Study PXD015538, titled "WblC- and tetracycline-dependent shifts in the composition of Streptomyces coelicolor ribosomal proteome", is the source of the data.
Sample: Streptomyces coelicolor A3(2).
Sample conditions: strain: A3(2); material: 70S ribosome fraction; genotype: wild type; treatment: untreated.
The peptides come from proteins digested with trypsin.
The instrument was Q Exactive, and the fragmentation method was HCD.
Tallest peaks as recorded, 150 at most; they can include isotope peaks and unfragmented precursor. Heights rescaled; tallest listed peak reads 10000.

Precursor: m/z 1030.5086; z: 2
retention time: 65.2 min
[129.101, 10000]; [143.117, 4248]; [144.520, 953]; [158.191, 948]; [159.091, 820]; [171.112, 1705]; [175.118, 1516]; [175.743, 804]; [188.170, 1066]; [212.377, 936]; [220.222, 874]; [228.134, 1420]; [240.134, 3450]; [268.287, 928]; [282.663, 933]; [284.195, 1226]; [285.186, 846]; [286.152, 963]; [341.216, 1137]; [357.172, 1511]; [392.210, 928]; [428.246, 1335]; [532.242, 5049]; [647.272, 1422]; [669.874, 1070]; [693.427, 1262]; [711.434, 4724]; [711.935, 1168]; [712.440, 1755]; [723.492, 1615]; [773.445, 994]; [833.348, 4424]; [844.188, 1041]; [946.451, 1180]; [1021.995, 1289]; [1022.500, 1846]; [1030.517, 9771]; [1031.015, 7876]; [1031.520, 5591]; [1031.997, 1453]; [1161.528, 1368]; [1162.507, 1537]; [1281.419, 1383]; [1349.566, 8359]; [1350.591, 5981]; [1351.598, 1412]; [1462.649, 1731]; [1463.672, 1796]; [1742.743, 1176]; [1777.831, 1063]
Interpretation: GILGEKLGMTQVWDENNR (almost certain)
Molecular formula: C88H142N26O29S | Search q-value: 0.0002 | Protein match: Large ribosomal subunit protein uL3 (rplC, Q9L0E0) | Taxon: Streptomyces coelicolor | Neutral mass: 2059.003 Da | Residues whose order the peaks leave open: G1-I2, E5-K6, G8-M9, T10-V12, E15-N17
Peak assignments:
| m/z | ion |
|---|---|
| 143.117 | a2 |
| 159.091 | Imm-W |
| 171.112 | b2 |
| 175.118 | y1 |
| 228.134 | int. QV |
| 284.195 | b3 |
| 286.152 | int. VW |
| 341.216 | b4 |
| 428.246 | int. LGEK |
| 532.242 | y4 |
| 647.272 | y5 |
| 693.427 | b7-H2O |
| 711.434 | b7 |
| 712.440 | b7 isotope |
| 833.348 | y6 |
| 1021.995 | precursor-NH3++ |
| 1022.500 | precursor-NH3++ isotope |
| 1161.528 | y9 |
| 1349.566 | y11 |
| 1462.649 | y12 |